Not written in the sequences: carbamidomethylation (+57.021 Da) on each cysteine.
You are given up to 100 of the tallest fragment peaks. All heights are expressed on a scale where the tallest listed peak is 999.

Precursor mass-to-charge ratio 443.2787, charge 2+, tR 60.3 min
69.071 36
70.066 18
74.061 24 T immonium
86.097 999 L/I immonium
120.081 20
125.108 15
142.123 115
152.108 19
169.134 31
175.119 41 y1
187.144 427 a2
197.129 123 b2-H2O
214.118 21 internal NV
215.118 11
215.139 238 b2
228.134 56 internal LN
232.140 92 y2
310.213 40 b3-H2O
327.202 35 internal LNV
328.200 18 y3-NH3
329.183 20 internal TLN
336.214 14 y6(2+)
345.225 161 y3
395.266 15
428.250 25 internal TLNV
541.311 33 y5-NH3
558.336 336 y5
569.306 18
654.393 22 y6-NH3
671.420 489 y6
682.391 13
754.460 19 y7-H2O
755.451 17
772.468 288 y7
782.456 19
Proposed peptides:
  ITLNVIGR - confident, 99%
Molecular formula: C39H72N12O11; Calculated mass: 884.5444 Da; Share of listed intensity explained: 91%; Bonds covered: 6 of 7; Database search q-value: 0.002; Precursor neutral mass: 884.543 Da

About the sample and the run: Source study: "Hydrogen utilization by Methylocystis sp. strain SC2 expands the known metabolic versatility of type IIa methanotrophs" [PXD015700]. Sampled organism(s): Methylocystis hydrogenophila. Sample conditions: strain: SC2; material: cells. The proteins underwent trypsin digestion. Instrument for these spectra: Q Exactive.